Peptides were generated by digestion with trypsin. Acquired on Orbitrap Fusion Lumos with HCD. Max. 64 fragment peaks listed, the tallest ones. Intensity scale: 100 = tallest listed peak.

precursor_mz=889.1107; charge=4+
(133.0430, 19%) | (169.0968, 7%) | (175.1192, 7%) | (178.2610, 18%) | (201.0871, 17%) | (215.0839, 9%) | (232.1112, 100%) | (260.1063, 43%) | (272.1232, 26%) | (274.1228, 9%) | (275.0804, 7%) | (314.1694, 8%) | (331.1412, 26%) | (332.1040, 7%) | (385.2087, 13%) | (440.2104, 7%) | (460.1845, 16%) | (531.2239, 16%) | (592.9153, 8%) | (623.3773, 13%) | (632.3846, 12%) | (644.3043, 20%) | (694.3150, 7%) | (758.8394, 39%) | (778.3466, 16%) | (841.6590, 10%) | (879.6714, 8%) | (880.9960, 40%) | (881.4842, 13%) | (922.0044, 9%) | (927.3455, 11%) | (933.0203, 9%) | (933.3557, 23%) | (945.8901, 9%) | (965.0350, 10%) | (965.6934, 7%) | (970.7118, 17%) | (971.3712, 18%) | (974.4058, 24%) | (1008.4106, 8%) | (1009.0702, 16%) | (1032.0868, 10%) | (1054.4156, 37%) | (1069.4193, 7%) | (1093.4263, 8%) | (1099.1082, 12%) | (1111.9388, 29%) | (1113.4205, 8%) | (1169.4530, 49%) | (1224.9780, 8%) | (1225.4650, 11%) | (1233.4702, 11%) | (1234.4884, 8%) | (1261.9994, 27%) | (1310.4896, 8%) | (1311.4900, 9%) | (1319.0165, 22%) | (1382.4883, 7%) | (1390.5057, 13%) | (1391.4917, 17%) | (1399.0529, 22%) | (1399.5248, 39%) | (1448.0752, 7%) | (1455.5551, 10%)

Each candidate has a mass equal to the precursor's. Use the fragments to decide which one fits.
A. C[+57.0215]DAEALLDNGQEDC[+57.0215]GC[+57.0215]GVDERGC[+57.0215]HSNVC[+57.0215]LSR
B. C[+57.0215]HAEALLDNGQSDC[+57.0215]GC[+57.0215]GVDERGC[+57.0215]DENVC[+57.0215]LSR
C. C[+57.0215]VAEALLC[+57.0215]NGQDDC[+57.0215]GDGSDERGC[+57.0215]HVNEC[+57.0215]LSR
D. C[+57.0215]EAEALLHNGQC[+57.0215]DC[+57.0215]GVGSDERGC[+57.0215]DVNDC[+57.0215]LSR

C, peptide C[+57.0215]VAEALLC[+57.0215]NGQDDC[+57.0215]GDGSDERGC[+57.0215]HVNEC[+57.0215]LSR. The counts of b and y ions that match are 1 for A, 1 for B, 24 for C and 1 for D.

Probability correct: 99%
Fragment assignments:
- 175.1192: y(1)
- 778.3466: y(6)
- 694.3150: y(11)^2
- 758.8394: y(12)^2
- 945.8901: y(16)^2
- 974.4058: y(17)^2
- 1054.4156: y(18)^2
- 1111.9388: y(19)^2
- 1169.4530: y(20)^2
- 1233.4702: y(21)^2
- 1261.9994: y(22)^2
- 841.6590: y(22)^3
- 1319.0165: y(23)^2
- 879.6714: y(23)^3
- 933.0203: y(24)^3
- 1455.5551: y(25)^2
- 970.7118: y(25)^3
- 1008.4106: y(26)^3
- 1032.0868: y(27)^3
- 260.1063: b(2)
- 331.1412: b(3)
- 460.1845: b(4)
- 531.2239: b(5)
- 644.3043: b(6)
- 1224.9780: y(21)-NH3^2
- 1310.4896: y(23)-NH3^2
- 1390.5057: y(24)-NH3^2
- 133.0430: a(1)
- 232.1112: a(2)
- 201.0871: internal-AE
- 272.1232: internal-AEA
- 274.1228: internal-LC[+57.0215]
- 275.0804: internal-C[+57.0215]N
- 314.1694: internal-EAL
- 332.1040: internal-C[+57.0215]NG
- 385.2087: internal-AEAL
- 933.3557: y(24)^3 M+1